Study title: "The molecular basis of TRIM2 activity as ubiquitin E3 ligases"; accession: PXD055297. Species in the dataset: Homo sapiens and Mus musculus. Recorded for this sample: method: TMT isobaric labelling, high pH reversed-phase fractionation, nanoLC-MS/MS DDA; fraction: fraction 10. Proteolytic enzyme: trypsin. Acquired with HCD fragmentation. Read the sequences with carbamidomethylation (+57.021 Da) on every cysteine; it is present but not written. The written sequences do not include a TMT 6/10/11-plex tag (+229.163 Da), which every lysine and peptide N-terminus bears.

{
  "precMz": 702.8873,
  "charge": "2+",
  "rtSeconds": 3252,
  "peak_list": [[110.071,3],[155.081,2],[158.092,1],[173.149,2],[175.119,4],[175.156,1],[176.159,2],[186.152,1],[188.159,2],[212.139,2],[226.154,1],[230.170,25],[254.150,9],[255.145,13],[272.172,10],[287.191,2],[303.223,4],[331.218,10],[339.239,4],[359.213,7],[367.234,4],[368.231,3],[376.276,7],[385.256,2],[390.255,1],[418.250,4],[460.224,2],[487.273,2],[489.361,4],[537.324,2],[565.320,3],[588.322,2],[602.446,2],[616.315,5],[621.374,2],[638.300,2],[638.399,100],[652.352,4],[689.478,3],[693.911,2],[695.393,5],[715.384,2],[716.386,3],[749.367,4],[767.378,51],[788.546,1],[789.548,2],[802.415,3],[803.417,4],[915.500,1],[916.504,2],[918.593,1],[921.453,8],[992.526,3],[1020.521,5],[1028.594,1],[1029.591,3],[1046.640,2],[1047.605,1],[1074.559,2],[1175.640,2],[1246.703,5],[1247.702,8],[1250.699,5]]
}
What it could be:
  TSFSDPGVIPR [0.85]
  TSFSDPGVLPR [0.15]
PTMs: only the fixed ones
Formula: C60[13C]4H102N15[15N]O19
Calculated monoisotopic mass: 1403.7612 Da
Mass error: -0.8 ppm
Intensity explained: 71%
Order taken from the database: P6-G7
Matched peaks, taking the likeliest candidate:
* 175.119 = y(1)
* 272.172 = y(2)
* 385.256 = y(3)
* 638.399 = y(6)
* 1074.559 = y(10)
* 331.218 = b(1)
* 418.250 = b(2)
* 565.320 = b(3)
* 652.352 = b(4)
* 767.378 = b(5)
* 921.453 = b(7)
* 1020.521 = b(8)
* 158.092 = y(1)-NH3
* 255.145 = y(2)-NH3
* 368.231 = y(3)-NH3
* 621.374 = y(6)-NH3
* 749.367 = b(5)-H2O
* 303.223 = a(1)
* 390.255 = a(2)
* 537.324 = a(3)
* 992.526 = a(8)
* 155.081 = int(PG)
* 254.150 = int(PGV)
* 367.234 = int(PGVI)
* 230.170 = intact tag